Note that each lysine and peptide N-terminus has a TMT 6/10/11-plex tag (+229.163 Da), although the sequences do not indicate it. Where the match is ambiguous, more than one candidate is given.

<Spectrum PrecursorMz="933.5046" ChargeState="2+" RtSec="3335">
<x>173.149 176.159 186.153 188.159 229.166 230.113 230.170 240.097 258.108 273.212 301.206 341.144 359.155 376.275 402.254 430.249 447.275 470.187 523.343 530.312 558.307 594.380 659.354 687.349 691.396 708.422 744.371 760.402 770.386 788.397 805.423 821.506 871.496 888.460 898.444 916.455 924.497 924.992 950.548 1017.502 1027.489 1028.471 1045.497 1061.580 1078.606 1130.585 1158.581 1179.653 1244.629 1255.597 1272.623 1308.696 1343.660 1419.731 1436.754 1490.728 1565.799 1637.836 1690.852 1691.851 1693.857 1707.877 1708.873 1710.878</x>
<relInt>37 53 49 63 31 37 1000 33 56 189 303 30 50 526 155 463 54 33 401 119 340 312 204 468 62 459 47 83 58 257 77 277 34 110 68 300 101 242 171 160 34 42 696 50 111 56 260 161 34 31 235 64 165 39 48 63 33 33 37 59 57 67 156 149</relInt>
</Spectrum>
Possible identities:
#1 AEQETQEINAFK: 0.99
PTMs: only the fixed ones
Formula: C76[13C]8H134N18[15N]2O27
Error: +0.5 ppm
Share of listed intensity explained: 90%
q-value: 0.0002
Order taken from the database: none
Peak identities:
230.113: TQ internal
230.170: whole tag
240.097: EQ-H2O internal
258.108: EQ internal
273.212: a1
301.206: b1
341.144: QET-H2O internal
359.155: QET internal
376.275: y1
402.254: a2
430.249: b2
523.343: y2
530.312: a3
558.307: b3
594.380: y3
659.354: a4
687.349: b4
691.396: y4-NH3
708.422: y4
760.402: a5
770.386: b5-H2O
788.397: b5
821.506: y5
888.460: a6
898.444: b6-H2O
916.455: b6
924.497: precursor-H2O++
924.992: precursor-NH3++
950.548: y6
1017.502: a7
1027.489: b7-H2O
1028.471: b7-NH3
1045.497: b7
1061.580: y7-NH3
1078.606: y7
1130.585: a8
1158.581: b8
1179.653: y8
1244.629: a9
1255.597: b9-NH3
1272.623: b9
1308.696: y9
1343.660: b10
1419.731: y10-NH3
1436.754: y10
1490.728: b11
1565.799: y11

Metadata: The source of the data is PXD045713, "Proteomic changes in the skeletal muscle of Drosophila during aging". The sample under study is from Drosophila melanogaster. Experimental condition: run type: fraction series; strain: w1118; material: thorax (skeletal muscle), male; mixed conditions: age 1 week and 8 weeks; fraction: 5. The digesting enzyme was trypsin. Instrument used: Orbitrap Fusion. Fragmentation used: HCD.